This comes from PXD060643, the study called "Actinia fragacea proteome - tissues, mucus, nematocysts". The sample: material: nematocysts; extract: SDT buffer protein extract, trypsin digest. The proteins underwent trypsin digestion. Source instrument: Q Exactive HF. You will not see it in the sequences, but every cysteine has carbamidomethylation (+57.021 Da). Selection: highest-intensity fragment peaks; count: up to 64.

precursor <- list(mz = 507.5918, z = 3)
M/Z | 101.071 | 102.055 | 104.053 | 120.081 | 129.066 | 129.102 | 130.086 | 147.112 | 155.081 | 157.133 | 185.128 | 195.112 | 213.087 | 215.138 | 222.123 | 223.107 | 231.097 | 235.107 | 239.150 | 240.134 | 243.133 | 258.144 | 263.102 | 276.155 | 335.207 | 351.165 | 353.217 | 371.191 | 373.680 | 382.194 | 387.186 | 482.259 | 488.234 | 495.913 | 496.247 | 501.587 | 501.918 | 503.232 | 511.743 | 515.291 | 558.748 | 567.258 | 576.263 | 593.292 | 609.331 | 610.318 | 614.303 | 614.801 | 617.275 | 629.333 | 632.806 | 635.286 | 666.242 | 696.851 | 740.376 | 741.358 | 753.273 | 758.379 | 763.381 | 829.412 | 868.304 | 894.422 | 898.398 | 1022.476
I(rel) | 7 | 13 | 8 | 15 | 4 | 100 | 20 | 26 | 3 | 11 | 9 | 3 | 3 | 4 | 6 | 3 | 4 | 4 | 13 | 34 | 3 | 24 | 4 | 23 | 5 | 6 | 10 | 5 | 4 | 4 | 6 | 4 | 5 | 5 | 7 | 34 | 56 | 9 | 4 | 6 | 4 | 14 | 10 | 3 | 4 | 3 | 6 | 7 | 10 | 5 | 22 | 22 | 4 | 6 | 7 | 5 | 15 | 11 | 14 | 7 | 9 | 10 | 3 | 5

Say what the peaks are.
a1 at 101.071, E immonium at 102.055, M immonium at 104.053, b2-H2O²⁺ at 120.081, y1-H2O at 129.102, y1-NH3 at 130.086, y1 at 147.112, internal ET-H2O at 213.087, internal IE-CO at 215.138, internal ET at 231.097, b2-H2O at 239.150, b2-NH3 at 240.134, internal IE at 243.133, y2-H2O at 258.144, y2 at 276.155, b3-NH3 at 353.217, internal IEQ at 371.191, y6-NH3²⁺ at 373.680, y6²⁺ at 382.194, y3-H2O at 387.186, b4-NH3 at 482.259, y4-H2O at 488.234, precursor-H2O³⁺ at 501.587, precursor-NH3³⁺ at 501.918, y8-NH3²⁺ at 503.232, y8²⁺ at 511.743, y9-H2O²⁺ at 567.258, y9²⁺ at 576.263, b5-H2O at 609.331, b5-NH3 at 610.318, b10-H2O²⁺ at 614.303, b10-NH3²⁺ at 614.801, y5-H2O at 617.275, y10²⁺ at 632.806, y5 at 635.286, y11²⁺ at 696.851, b6-H2O at 740.376, b6-NH3 at 741.358, b6 at 758.379, y6 at 763.381, y7 at 894.422, y8 at 1022.476

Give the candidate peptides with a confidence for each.
QKIEQMKETEEK
Assignment confidence: confident

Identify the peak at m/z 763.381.
The peak at m/z 763.381 is y6: the last 6 residues (KETEEK), charge 1+.

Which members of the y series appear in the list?
y1, y2, y5, y6, y7, y8, y9, y10 and y11.

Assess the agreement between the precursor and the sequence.
Against the calculated m/z of 507.5923, the error is -1.1 ppm.